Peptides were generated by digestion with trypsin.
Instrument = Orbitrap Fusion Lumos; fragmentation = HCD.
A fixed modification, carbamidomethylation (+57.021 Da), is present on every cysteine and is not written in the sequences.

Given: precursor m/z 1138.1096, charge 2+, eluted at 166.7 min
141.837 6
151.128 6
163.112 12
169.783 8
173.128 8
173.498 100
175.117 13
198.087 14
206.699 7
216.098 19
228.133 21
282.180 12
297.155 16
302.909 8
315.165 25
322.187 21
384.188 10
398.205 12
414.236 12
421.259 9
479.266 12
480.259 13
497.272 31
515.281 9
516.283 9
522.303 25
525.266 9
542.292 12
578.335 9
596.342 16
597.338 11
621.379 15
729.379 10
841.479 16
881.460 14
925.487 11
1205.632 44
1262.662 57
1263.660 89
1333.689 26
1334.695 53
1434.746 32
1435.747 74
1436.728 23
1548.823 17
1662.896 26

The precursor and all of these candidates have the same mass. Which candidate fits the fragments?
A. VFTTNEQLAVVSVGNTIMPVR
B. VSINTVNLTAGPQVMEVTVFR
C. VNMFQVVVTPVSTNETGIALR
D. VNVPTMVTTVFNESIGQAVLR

(B)

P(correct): 99%
Fragment matches: {"175.117": "y1", "282.180": "b3-H2O", "297.155": "int(SIN-H2O)", "315.165": "int(SIN)", "322.187": "y2", "414.236": "b4", "421.259": "y3", "497.272": "b5-H2O", "515.281": "b5", "522.303": "y4", "596.342": "b6-H2O", "621.379": "y5", "841.479": "b8", "881.460": "y7", "925.487": "b9-NH3", "1205.632": "y10", "1262.662": "y11", "1333.689": "y12", "1434.746": "y13"}